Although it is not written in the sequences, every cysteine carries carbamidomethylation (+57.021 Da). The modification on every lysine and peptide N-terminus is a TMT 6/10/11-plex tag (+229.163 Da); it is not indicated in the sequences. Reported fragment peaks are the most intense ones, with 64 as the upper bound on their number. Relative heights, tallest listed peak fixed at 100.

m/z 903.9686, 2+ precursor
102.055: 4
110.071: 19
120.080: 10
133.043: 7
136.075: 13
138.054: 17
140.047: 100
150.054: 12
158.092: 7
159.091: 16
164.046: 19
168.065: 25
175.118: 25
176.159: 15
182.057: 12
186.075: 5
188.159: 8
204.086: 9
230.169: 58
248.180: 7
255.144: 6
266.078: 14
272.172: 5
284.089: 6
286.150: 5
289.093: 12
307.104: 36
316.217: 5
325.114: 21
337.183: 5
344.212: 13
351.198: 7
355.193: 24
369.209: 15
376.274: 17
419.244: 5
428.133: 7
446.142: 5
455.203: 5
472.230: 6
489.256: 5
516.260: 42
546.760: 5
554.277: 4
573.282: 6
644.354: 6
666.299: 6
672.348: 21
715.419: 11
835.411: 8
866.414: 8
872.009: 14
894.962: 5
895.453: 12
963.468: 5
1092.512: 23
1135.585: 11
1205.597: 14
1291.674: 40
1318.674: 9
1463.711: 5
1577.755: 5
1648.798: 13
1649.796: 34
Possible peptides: {"NGDGVYQELLWQR": "high"}
Molecular formula: C78[13C]4H124N21[15N]O24
Share of listed intensity explained: 41%
Bonds covered: 10 of 12
Protein: MAM domain-containing protein (NEMVEDRAFT_v1g199073, A7RM00)
Residues: 485-497
Species: Nematostella vectensis
Neutral mass: 1805.923 Da
Order not fixed by the main ion series: G2-D3, W11-Q12
Fragment assignments: 175.118 (y1), 489.256 (y3), 715.419 (y5), 1135.585 (y8), 1291.674 (y10), 1463.711 (y12), 344.212 (b1), 516.260 (b3), 573.282 (b4), 672.348 (b5), 835.411 (b6), 963.468 (b7), 1092.512 (b8), 1205.597 (b9), 1318.674 (b10), 158.092 (y1-17), 286.150 (y2-17), 472.230 (y3-17), 316.217 (a1), 644.354 (a5), 894.962 (parent-18^2+), 895.453 (parent-17^2+), 102.055 (imm E), 136.075 (imm Y), 159.091 (imm W), 230.169 (intact tag)

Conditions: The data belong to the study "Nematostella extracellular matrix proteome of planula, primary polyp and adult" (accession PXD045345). The biological material was derived from Nematostella vectensis. Recorded for this sample: material: decellularized mesoglea (extracellular matrix). The digestion used trypsin. MS/MS acquired on Q Exactive.